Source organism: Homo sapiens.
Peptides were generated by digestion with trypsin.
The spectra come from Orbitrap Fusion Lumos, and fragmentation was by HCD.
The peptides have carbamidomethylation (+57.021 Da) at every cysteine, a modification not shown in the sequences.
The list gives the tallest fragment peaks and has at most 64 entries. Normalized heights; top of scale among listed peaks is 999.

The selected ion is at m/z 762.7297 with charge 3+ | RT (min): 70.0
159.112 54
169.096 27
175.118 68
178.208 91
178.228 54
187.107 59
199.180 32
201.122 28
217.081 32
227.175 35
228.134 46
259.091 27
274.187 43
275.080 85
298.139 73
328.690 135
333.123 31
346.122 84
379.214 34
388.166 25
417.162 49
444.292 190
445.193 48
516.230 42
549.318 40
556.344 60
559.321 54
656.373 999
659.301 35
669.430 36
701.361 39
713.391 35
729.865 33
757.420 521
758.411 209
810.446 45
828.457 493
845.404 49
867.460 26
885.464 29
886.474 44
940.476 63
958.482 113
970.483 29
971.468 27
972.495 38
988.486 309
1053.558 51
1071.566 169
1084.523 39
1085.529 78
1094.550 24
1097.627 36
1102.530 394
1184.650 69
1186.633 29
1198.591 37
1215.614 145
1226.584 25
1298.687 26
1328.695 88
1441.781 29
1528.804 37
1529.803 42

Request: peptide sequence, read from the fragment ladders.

Precursor m/z = 762.7297, charge = 3+, neutral mass = 2285.167 Da.

The y series goes from the C-terminus, and its starting value is water plus a proton (19.018):
y1 175.118: +156.100 = R
y2 274.187: +99.069 = V
y4 444.292: +170.105 = a mass that would fit A + V, or G + L/I
y5 559.321: +115.029 = D
y6 656.373: +97.052 = P
y7 757.420: +101.047 = T
y8 828.457: +71.037 = A
y9 988.486: +160.029 = C(+57.02)
y10 1102.530: +114.044 = N
y11 1215.614: +113.084 = L/I
y12 1328.695: +113.081 = L/I
y13 1441.781: +113.086 = L/I
y14 1528.804: +87.023 = S
Step from the last y ion to MH+: 757.37 = an unread stretch

b series, N-terminal end first, starting from the mass of a proton (1.007):
b2 187.107: +186.100 = a mass that would fit S + V
b4 445.193: +258.086 = a gap consistent with E + E
b5 516.230: +71.037 = A
b(n) 845.404: +329.174 = an unread stretch
b(n) 958.482: +113.078 = L/I
b(n) 1071.566: +113.084 = L/I
b(n) 1184.650: +113.084 = L/I
b(n) 1298.687: +114.037 = N

Across the two ladders, b 516.230 to the complement of y 1528.804: 242.15 = a mass that would fit K + N

The steps fix [186.100 Da][258.086 Da]A[242.15 Da]SLLLNCATPD[170.105 Da]VR, where a mass stands for residues that they leave open. L stands for leucine or isoleucine, which have the same mass.

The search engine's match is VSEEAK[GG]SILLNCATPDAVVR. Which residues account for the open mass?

The gap of 186.100 is VS, calculated 186.100.
The gap of 258.086 is EE, calculated 258.085.
The gap of 242.15 is K[GG], calculated 242.138.
The gap of 170.105 is AV, calculated 170.106.
The peptide's calculated mass is 2285.169 Da.

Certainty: secure
Peak assignments: [(159.112, "a2"), (169.096, "b2-18"), (175.118, "y1"), (187.107, "b2"), (199.180, "internal IL-28"), (201.122, "internal SI"), (217.081, "internal SE"), (227.175, "internal IL"), (228.134, "internal LN"), (259.091, "internal EE"), (274.187, "y2"), (275.080, "internal NC"), (298.139, "b3-18"), (328.690, "y6(2+)"), (333.123, "internal CAT"), (346.122, "internal SEE"), (379.214, "y7(2+)"), (388.166, "internal LNC"), (417.162, "internal SEEA"), (444.292, "y4"), (445.193, "b4"), (516.230, "b5"), (556.344, "internal K[GG]SIL"), (559.321, "y5"), (656.373, "y6"), (729.865, "b12(2+)"), (757.420, "y7"), (810.446, "y8-18"), (828.457, "y8"), (845.404, "b7"), (940.476, "b8-18"), (958.482, "b8"), (970.483, "y9-18"), (971.468, "y9-17"), (988.486, "y9"), (1053.558, "b9-18"), (1071.566, "b9"), (1084.523, "y10-18"), (1102.530, "y10"), (1184.650, "b10"), (1198.591, "y11-17"), (1215.614, "y11"), (1298.687, "b11"), (1328.695, "y12"), (1441.781, "y13"), (1528.804, "y14"), (1529.803, "y14 M+1")]